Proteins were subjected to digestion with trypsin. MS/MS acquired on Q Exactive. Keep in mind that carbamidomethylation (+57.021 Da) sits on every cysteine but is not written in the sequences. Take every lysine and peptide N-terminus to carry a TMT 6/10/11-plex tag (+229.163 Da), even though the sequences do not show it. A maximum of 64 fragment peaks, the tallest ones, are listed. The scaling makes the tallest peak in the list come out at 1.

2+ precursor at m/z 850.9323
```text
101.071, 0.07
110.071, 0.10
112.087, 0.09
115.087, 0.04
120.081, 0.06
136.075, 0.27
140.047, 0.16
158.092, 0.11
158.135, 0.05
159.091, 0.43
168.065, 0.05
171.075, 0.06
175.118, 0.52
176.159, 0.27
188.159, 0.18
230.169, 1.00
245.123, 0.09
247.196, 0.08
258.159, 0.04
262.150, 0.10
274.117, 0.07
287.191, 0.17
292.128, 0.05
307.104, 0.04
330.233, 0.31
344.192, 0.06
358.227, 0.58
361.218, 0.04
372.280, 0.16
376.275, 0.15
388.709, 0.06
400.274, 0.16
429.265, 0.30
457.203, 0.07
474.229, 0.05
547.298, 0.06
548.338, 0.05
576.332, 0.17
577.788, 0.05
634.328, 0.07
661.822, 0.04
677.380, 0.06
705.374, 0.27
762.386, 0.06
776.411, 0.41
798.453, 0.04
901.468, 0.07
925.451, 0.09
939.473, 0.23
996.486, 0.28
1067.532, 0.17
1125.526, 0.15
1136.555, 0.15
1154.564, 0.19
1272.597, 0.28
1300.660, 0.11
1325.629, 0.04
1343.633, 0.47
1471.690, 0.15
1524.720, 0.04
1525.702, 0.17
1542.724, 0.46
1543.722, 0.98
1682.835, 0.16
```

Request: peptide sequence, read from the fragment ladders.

The 2+ precursor ion, m/z 850.9323, has neutral mass 1699.850 Da.

y-ion ladder, read starting at the C-terminus, from H2O plus a proton (19.018):
y1 175.118: +156.100 = R
y2 262.150: +87.032 = S
y3 361.218: +99.068 = V
y4 547.298: +186.080 = W
y5 634.328: +87.030 = S
y6 762.386: +128.058 = Q
y7 925.451: +163.065 = Y
y8 996.486: +71.035 = A
y9 1125.526: +129.040 = E
y10 1272.597: +147.071 = F
y11 1343.633: +71.036 = A
What remains between the final y ion and the whole peptide (MH+)? 357.22 = Q with the terminal +229.16

With a proton (1.007) as the starting point, the b ladder from the N-terminus reads:
b1 358.227: +357.220 = Q with the terminal +229.16
b2 429.265: +71.038 = A
b3 576.332: +147.067 = F
b4 705.374: +129.042 = E
b5 776.411: +71.037 = A
b6 939.473: +163.062 = Y
b7 1067.532: +128.059 = Q
b8 1154.564: +87.032 = S

This spectrum was matched to QAFEAYQSWVSR, which has a computed mass of 1699.852 Da.

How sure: secure
Peak assignments:
230.169	whole tag
358.227	b1+
175.118	y1+
1343.633	y11+
159.091	immonium W
776.411	b5+
330.233	a1+
429.265	b2+
1272.597	y10+
996.486	y8+
136.075	immonium Y
705.374	b4+
939.473	b6+
1154.564	b8+
1067.532	b7+
576.332	b3+
1125.526	y9+
1136.555	b8-H2O+
158.092	y1-NH3+
262.150	y2+
112.087	immonium R-NH3
245.123	y2-NH3+
925.451	y7+
274.117	int SW
634.328	y5+
101.071	immonium Q
677.380	a4+
120.081	immonium F
762.386	y6+
547.298	y4+
344.192	y3-NH3+
292.128	int YQ
548.338	a3+
361.218	y3+
1325.629	y11-H2O+